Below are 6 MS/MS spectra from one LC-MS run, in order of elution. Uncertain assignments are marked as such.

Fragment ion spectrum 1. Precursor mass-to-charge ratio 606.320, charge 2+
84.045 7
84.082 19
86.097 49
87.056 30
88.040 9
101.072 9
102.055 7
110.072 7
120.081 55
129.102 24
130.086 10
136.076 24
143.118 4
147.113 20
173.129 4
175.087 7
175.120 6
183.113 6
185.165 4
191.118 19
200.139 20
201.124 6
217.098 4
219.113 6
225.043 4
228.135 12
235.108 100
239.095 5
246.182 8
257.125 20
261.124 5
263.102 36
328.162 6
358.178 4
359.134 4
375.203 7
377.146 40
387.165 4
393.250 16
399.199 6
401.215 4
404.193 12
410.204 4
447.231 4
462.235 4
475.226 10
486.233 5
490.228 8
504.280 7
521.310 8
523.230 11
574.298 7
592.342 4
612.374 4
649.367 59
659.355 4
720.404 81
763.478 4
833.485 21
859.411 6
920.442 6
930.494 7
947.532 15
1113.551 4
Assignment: DFNLAGAQFVK picked at isotope +2, very high
Modifications: none
Explained intensity: 77%
Neutral mass: 1210.625 Da (M+2 peak)
Labelled peaks: a2 at 235.108, y7 at 720.404, y6 at 649.367, imm F at 120.081, imm L/I at 86.097, b3 at 377.146, b2 at 263.102, imm N at 87.056, y1-H2O at 129.102, y8 at 833.485, int GAQ at 257.125, y1 at 147.113, int NL-CO at 200.139, imm K-NH3 at 84.082, y3 at 393.250, y9 at 947.532, int NL at 228.135, int GAQF at 404.193, y1-NH3 at 130.086, imm Q at 101.072, a1 at 88.040, y2 at 246.182, y4 at 521.310, b4 at 490.228, imm Q-NH3 at 84.045, int FNL at 375.203, y4-NH3 at 504.280, int AGAQ at 328.162, b3-H2O at 359.134, y5 at 592.342, a4 at 462.235

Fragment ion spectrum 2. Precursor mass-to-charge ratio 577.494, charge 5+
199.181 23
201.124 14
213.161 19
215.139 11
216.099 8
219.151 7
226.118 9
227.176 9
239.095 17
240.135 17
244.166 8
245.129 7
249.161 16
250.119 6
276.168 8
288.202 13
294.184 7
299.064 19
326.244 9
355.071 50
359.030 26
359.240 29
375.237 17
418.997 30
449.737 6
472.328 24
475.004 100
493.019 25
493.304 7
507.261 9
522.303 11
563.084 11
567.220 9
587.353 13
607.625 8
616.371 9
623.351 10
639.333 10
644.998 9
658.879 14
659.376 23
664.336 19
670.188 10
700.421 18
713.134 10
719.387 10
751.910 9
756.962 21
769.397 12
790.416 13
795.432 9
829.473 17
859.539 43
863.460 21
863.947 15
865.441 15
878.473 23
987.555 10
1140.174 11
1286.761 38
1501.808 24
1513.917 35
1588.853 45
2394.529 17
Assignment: SQKYADGFM[Oxidation]IHSGQPTRDFIDIAIR picked at isotope +1, high
Modifications: oxidation on M9
Explained intensity: 21%
Neutral mass: 2882.434 Da (M+1 peak)
Labelled peaks: y14 at 1588.853, y3 at 359.240, y4 at 472.328, y13 at 1501.808, y11++ 13C at 659.376, y15++ at 863.460, y11++ at 658.879, y5 at 587.353, y2 at 288.202, b4 at 507.261, b2 at 216.099, y5++ at 294.184, b4-H2O++ at 245.129

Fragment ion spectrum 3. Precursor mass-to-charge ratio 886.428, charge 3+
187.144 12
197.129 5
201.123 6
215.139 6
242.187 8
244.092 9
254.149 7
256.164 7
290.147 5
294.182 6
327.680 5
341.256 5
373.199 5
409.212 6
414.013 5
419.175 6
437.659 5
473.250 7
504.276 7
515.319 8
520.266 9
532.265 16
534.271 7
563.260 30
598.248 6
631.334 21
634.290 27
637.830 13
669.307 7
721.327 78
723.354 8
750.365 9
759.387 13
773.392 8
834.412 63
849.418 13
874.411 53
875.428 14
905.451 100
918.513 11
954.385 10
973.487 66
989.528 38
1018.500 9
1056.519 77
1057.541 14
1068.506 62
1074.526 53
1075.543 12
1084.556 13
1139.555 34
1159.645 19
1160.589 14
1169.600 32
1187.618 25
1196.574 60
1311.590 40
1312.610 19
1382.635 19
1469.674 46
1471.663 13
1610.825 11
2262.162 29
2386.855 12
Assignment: GHSHIVQDVTISADGAYALSASWDR picked at isotope +1, very high
Modifications: none
Explained intensity: 72%
Neutral mass: 2656.262 Da (M+1 peak)
Labelled peaks: y8 at 905.451, y6 at 721.327, b10-H2O at 1056.519, b9 at 973.487, y7 at 834.412, y9 at 1068.506, y11 at 1196.574, b10 at 1074.526, b8 at 874.411, y14 at 1469.674, y12 at 1311.590, y10 at 1139.555, b11-H2O at 1169.600, y4 at 563.260, y5 at 634.290, b11 at 1187.618, b6 at 631.334, y13 at 1382.635, b5 at 532.265, b12++ at 637.830, b7 at 759.387, int TI-CO at 187.144, int QD at 244.092, b15-H2O++ at 750.365, int VT at 201.123, int TI at 215.139, b4 at 419.175, int TI-H2O at 197.129, y2 at 290.147

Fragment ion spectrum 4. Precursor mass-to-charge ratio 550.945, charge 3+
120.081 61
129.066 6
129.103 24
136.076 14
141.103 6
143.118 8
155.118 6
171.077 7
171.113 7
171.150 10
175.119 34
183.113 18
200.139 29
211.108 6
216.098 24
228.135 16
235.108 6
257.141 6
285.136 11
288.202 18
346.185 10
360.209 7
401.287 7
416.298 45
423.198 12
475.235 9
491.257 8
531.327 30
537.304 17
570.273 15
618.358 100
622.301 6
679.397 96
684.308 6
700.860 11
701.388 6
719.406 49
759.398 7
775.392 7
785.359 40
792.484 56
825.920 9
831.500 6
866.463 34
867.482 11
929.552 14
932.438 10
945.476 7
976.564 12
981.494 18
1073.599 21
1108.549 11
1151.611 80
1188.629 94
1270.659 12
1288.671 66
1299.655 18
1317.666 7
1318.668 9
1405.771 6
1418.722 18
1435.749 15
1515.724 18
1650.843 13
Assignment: TNFHGLDFTSDKLR, very high
Modifications: none
Explained intensity: 56%
Neutral mass: 1649.813 Da
Labelled peaks: y5 at 618.358, y10 at 1151.611, y11 at 1288.671, imm F at 120.081, y6 at 719.406, y3 at 416.298, b7 at 785.359, y7 at 866.463, y1 at 175.119, y4 at 531.327, y3-NH3++ at 200.139, b2 at 216.098, y8 at 981.494, y2 at 288.202, y12-NH3 at 1418.722, y12 at 1435.749, int HGLD at 423.198, y11-H2O at 1270.659, int FH at 285.136, b8 at 932.438, precursor++ at 825.920, int GL-CO at 143.118, y8++ at 491.257, y13++ at 775.392, int GL at 171.113, y6++ at 360.209, int FH-CO at 257.141, y6-H2O at 701.388

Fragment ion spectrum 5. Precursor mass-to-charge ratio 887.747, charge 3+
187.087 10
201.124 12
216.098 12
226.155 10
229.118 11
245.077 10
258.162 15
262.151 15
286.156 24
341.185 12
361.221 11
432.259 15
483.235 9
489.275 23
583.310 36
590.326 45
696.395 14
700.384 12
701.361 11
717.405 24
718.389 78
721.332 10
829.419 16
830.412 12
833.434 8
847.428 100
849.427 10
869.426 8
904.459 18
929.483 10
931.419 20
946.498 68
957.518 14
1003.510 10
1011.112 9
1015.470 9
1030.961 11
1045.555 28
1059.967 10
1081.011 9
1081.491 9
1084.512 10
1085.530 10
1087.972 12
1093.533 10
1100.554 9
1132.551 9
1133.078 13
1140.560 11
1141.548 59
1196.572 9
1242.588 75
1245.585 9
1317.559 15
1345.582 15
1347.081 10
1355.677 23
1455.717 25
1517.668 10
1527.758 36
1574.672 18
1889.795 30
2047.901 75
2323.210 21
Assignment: VWNTIGEC[Carbamidomethyl]M[Oxidation]ATLT[Formyl]GHNDWVSAVR, very low; VWNTIGEC[Carbamidomethyl]M[Oxidation]AT[Formyl]LTGHNDWVSAVR, very low
Neutral mass: 2660.219 Da
Labelled peaks for the first candidate: y18 at 2047.901, b2 at 286.156, y6 at 717.405, y16++ at 931.419, a2 at 258.162, y4 at 432.259, y6-NH3 at 700.384, y10 at 1140.560, y19++ at 1081.011, b4-H2O at 483.235

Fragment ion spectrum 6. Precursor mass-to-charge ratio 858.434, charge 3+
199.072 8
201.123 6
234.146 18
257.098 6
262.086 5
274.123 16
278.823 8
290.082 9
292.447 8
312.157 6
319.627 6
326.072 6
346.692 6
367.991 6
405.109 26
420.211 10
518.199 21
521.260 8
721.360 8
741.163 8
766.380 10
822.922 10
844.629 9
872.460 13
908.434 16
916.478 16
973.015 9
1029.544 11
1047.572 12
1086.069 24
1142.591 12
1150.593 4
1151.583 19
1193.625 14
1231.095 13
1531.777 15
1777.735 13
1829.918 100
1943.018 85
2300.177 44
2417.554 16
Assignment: IC[Carbamidomethyl]EDILSVLSDH[Carbamidomethyl]LITSAQTGESK, very low; IC[Carbamidomethyl]EDILSVLSD[Carbamidomethyl]HLITSAQTGESK, very low
Neutral mass: 2572.280 Da
Labelled peaks for the first candidate: y17 at 1829.918, y18 at 1943.018, y21 at 2300.177, int C[Carbamidomethyl]ED at 405.109, y20++ at 1086.069, b4 at 518.199, y2 at 234.146, b2 at 274.123, y9 at 908.434, y4 at 420.211, int C[Carbamidomethyl]E at 290.082, y5 at 521.260, int LS at 201.123, int C[Carbamidomethyl]E-CO at 262.086, y21++ at 1150.593

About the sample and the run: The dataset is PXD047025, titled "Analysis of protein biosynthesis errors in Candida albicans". The sample under study is from Candida albicans. Sample conditions: strain: T0; genotype: wild type; material: cells; medium: YPD; time: exponential phase (OD 1.0-1.5). Enzyme: trypsin. Acquisition instrument: Q Exactive.